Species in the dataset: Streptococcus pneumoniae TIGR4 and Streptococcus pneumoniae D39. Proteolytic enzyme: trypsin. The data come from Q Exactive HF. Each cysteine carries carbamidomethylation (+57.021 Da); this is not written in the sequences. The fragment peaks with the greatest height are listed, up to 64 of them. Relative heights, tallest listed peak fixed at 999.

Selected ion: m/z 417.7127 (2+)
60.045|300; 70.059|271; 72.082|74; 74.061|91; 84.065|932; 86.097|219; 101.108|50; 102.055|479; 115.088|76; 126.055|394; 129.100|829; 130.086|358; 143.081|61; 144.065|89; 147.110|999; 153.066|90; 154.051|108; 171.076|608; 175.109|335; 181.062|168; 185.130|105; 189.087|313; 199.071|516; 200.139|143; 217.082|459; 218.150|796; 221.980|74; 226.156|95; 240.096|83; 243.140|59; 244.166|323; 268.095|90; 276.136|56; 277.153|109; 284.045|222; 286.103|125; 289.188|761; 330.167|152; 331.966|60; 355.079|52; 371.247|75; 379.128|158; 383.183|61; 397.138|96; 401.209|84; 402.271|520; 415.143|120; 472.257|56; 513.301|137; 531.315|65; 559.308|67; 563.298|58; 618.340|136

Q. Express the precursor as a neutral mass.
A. Applying (m/z − 1.00728) × 2 yields 833.411 Da.

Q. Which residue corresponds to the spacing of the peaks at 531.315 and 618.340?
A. Delta = 87.025; match: serine (S) (residue mass 87.032).

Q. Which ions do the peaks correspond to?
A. 218.150 is y2 +AK, 289.188 is y3 +A, 402.271 is y4 +L, 531.315 is y5 +E, 618.340 is y6 +S, 217.082 is b2 +ES, 130.086 is y1-NH3, 200.139 is y2-H2O, 513.301 is y5-H2O, 199.071 is b2-H2O, 286.103 is b3-H2O, 415.143 is b4-H2O, 102.055 is a1, 189.087 is a2, 330.167 is internal SEL, 60.045 is imm(S), 86.097 is imm(L/I), 101.108 is imm(K)

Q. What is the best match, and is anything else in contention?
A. ESSELAAK, almost certain

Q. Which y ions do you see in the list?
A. y2, y3, y4, y5 and y6.

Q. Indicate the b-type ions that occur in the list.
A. b2.